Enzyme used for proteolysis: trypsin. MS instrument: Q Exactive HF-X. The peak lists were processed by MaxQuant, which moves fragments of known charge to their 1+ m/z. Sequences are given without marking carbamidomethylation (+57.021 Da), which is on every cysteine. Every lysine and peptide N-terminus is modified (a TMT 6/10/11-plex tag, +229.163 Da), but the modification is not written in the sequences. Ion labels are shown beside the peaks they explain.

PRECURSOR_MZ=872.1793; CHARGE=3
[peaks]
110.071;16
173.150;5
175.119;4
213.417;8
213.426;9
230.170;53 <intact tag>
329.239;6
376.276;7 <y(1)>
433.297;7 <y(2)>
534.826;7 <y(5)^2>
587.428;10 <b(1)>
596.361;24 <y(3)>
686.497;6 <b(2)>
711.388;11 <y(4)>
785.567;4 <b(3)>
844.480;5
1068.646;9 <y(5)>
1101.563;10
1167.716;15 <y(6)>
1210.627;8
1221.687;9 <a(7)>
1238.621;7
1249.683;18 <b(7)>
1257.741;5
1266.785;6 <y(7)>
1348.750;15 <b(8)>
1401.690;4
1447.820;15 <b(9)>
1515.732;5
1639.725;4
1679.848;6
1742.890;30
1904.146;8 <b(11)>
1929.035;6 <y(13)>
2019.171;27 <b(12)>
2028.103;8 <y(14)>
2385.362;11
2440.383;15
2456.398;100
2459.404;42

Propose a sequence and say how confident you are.
KVVGCSCVVVKDYGK
ID confidence: secure, 99%
Alternatives: none close